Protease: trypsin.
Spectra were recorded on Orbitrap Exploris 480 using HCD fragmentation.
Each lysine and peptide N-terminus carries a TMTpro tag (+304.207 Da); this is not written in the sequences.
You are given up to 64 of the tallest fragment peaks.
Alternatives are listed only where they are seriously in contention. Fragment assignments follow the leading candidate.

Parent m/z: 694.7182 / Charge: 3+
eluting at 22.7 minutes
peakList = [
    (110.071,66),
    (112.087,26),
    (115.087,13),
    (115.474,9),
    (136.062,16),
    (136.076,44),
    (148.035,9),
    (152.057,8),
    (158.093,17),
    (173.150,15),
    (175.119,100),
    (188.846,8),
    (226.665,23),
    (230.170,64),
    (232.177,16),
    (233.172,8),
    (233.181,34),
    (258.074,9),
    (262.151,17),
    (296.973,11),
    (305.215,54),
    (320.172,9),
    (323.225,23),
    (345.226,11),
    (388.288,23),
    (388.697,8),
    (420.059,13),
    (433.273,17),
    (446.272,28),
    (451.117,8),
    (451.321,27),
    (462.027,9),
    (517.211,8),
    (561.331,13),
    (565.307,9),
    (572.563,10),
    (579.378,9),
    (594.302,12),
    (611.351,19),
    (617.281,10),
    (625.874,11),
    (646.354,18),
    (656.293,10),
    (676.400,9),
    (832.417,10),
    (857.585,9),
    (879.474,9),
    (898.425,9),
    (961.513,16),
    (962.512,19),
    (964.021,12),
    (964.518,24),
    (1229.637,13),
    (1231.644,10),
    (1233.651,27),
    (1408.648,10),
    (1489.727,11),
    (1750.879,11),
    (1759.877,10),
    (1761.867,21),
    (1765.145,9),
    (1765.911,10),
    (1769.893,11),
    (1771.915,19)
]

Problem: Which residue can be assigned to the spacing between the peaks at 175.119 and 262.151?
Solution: It works out to 87.032, which fits serine (S) (residue mass 87.032).

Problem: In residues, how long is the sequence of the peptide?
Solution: 13 residues long.

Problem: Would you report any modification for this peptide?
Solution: No modifications to list.

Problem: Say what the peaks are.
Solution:
- Imm-R-NH3, 112.09
- y1-NH3, 158.09
- y1, 175.12
- y2, 262.15
- cleaved tag, 305.22
- b1, 433.27
- y4, 446.27
- b2, 561.33
- b5++, 625.87
- y6, 646.35
- y8, 832.42

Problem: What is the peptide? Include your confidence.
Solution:
#1 QQQEKGEAEALSR, probability 0.99

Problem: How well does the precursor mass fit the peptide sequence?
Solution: The deviation from the calculated m/z of 694.7194 is -1.7 ppm.

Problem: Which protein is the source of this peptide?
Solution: Partner of Y14 and mago (PYM1, Q9BRP8), residues 99 to 111.

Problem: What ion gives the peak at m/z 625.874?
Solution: Ion b5++ is the peak at m/z 625.874: the first 5 residues (QQQEK), charge 2+.